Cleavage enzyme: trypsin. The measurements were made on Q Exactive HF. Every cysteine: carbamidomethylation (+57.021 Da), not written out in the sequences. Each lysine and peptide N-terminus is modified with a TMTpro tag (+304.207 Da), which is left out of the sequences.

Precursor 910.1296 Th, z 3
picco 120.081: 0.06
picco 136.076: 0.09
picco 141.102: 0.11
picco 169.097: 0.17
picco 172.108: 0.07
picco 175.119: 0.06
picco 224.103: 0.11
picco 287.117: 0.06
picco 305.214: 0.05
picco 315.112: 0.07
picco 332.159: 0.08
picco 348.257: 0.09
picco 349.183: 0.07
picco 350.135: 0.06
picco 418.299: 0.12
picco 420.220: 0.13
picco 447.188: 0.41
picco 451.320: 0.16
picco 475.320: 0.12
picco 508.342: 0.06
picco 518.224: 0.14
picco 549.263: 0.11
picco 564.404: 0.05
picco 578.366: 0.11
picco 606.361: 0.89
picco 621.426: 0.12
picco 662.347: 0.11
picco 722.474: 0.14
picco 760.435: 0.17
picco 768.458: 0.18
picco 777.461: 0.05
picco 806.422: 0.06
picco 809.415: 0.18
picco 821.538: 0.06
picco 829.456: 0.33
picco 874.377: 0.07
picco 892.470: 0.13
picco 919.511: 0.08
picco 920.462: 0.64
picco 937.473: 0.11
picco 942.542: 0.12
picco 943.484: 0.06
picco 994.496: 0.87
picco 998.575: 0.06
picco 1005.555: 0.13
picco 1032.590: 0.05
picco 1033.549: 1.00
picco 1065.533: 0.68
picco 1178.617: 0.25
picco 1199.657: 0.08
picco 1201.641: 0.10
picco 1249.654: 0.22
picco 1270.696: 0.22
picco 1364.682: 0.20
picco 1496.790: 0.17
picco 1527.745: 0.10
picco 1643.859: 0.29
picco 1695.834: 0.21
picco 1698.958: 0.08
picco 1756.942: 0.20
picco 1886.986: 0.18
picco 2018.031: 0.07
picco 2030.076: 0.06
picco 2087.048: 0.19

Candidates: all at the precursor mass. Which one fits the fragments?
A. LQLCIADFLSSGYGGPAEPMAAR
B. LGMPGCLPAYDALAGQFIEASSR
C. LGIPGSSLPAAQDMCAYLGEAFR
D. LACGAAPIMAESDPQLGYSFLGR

Answer: B (LGMPGCLPAYDALAGQFIEASSR).

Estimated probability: 0.99
Marked peaks: 120.081: immonium F, 136.076: immonium Y, 141.102: PA-CO internal, 169.097: PA internal, 175.119: y1, 305.214: intact tag, 315.112: PGC internal, 332.159: y3-NH3, 349.183: y3, 350.135: AYD internal, 418.299: b1, 420.220: y4, 447.188: PAYD internal, 475.320: b2, 518.224: PAYDA internal, 549.263: y5, 578.366: a3, 606.361: b3, 662.347: y6, 760.435: b5, 809.415: y7, 892.470: a6, 920.462: b6, 937.473: y8, 994.496: y9, 1005.555: a7, 1033.549: b7, 1065.533: y10, 1178.617: y11, 1201.641: b9, 1249.654: y12, 1527.745: y14, 1695.834: y16